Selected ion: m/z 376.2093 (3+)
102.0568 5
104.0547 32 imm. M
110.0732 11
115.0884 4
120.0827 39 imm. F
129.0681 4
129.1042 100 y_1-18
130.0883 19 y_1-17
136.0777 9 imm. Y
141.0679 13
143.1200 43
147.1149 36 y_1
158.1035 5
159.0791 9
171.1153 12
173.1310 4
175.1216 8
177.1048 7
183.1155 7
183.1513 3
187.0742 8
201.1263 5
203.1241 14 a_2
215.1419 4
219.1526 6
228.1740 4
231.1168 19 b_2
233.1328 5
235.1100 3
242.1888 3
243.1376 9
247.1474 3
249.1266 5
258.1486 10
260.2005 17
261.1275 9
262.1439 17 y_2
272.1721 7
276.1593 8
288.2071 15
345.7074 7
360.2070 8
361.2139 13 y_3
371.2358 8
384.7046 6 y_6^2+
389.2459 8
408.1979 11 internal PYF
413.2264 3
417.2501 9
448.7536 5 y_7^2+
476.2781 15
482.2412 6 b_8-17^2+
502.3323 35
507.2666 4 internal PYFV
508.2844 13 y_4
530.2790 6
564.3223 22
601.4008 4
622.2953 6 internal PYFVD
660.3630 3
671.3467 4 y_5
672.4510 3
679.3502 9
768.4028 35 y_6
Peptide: MVKPYFVDK (prob. 99%)
Formula: C54H83N11O13S
Theoretical neutral mass: 1125.5893 Da
Bonds covered: 7 of 8
From protein: Penicillin-binding protein (CKN69_12160, A0A2R8A1Y5)
Residues: 454-462
Species: Carnobacterium divergens

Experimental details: Conditions of this sample: material: bacterial cells; medium: meat simulation medium; time: exponential growth phase. enzyme=trypsin. These are HCD spectra acquired on Q Exactive HF-X.